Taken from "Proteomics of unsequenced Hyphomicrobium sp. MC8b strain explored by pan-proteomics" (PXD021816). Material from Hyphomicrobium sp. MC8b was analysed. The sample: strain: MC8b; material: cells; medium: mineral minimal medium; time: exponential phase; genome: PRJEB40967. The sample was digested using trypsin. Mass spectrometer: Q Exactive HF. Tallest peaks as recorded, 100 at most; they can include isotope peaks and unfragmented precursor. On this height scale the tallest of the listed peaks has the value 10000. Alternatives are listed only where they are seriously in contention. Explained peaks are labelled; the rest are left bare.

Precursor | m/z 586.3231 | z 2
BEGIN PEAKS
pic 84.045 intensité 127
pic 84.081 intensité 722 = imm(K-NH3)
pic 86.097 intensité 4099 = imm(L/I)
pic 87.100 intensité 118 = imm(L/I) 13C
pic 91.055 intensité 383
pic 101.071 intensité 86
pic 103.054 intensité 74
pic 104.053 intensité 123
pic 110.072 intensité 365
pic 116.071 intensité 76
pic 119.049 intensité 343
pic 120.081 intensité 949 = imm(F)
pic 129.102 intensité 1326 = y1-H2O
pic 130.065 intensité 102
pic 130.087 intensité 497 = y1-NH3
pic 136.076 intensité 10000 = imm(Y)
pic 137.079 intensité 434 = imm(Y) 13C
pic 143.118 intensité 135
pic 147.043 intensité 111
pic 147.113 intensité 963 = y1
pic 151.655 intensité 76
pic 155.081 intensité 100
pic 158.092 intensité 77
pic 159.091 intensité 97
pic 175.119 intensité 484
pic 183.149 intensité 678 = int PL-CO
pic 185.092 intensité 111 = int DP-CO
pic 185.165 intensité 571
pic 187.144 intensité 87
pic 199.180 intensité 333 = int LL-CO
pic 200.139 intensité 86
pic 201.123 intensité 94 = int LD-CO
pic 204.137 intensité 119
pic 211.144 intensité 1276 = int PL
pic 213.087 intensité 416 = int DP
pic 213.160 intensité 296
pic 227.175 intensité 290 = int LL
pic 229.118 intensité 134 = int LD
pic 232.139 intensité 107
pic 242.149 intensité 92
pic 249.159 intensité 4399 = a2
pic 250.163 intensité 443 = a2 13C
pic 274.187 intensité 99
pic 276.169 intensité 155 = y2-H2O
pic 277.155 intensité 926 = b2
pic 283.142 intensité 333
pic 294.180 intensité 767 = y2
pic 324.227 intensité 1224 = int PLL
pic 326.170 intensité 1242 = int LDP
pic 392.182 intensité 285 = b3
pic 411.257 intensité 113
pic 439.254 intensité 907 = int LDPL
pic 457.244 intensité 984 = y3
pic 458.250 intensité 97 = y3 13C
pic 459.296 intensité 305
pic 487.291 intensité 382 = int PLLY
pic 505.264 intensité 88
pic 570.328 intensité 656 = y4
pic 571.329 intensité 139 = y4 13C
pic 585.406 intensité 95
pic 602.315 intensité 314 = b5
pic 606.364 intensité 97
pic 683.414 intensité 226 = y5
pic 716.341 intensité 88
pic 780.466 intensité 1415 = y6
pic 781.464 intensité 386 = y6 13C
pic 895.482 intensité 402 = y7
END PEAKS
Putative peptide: YLDPLLYFK
Est. probability: 99%
Theoretical neutral mass: 1170.6325 Da
Precursor error: -0.7 ppm
Intensity explained: 88%
Source protein: Serine acetyltransferase (SAMN04488557_4049, A0A1I7NWI5)
Neutral mass: 1170.632 Da
Residues whose order the peaks leave open: Y1-L2